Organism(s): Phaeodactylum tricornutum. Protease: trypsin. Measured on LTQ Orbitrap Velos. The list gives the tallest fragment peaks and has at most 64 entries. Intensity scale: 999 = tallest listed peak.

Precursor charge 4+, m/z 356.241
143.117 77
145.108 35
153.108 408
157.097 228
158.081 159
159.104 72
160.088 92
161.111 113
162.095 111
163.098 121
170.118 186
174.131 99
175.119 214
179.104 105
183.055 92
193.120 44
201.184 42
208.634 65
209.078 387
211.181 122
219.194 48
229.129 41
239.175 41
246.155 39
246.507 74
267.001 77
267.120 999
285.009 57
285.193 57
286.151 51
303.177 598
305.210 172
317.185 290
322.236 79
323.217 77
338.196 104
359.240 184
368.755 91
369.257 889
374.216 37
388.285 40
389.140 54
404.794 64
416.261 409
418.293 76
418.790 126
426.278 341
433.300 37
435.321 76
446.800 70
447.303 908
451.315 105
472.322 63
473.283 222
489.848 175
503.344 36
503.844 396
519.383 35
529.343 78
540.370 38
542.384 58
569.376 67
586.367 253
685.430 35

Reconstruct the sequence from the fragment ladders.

In neutral form, the 4+ precursor at m/z 356.241 has a mass of 1420.935 Da.

Reading from the C-terminal end, the y series starts at water plus a proton (19.018):
y1 175.119: +156.101 = R
y2 246.155: +71.036 = A
y3 303.177: +57.022 = G
y4 416.261: +113.084 = L/I
y5 529.343: +113.082 = L/I
y6 586.367: +57.024 = G
y7 685.430: +99.063 = V
From the last y ion to the intact peptide (MH+): 736.51 = K(+304.21) with the terminal +304.21

The peptide matched here is (itraq8)-K(itraq8)VGLIGAR; its mass is calculated as 1420.934 Da. Note that the steps do not separate L from I.

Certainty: 0.99
Ion assignments: 175.12 is y1; 208.63 is y4++; 229.13 is y2-NH3; 246.16 is y2; 286.15 is y3-NH3; 303.18 is y3; 305.21 is cleaved tag; 369.26 is b1++; 416.26 is y4; 418.79 is b2++; 447.30 is b3++; 503.84 is b4++; 529.34 is y5; 586.37 is y6; 685.43 is y7